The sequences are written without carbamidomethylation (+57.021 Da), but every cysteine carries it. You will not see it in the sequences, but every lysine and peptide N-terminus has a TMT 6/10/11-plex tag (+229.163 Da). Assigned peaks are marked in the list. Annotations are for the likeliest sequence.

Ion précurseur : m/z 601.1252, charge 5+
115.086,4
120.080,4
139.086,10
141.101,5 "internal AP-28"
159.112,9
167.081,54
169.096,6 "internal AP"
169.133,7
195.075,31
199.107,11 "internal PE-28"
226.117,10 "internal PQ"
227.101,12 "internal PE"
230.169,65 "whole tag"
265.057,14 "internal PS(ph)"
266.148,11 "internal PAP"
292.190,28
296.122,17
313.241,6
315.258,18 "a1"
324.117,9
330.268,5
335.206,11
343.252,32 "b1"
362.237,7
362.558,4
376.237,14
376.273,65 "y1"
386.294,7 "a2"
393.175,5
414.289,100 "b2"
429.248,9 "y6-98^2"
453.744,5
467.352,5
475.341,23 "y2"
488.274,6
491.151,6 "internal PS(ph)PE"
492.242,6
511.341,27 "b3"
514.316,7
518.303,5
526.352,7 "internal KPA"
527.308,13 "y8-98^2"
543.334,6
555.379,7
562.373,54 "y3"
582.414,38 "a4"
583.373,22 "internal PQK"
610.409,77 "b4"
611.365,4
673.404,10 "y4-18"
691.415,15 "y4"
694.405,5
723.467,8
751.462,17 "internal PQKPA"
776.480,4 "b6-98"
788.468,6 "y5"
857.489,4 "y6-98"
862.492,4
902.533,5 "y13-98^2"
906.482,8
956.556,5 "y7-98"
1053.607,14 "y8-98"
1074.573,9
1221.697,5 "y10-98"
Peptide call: LAPVPS(ph)PEPQKPAPVS(ph)PESVK - 99%
Calculated mass: 3000.5947 Da
Error: -1.7 ppm
Share of listed intensity explained: 70%
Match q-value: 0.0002
Protein: Chromosome alignment-maintaining phosphoprotein 1 (CHAMP1, Q96JM3)
Organism: Homo sapiens

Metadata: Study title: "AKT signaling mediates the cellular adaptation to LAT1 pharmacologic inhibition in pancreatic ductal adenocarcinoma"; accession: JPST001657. Sample organism: Homo sapiens. Digestion protease: trypsin. Mass spectrometer: Q Exactive.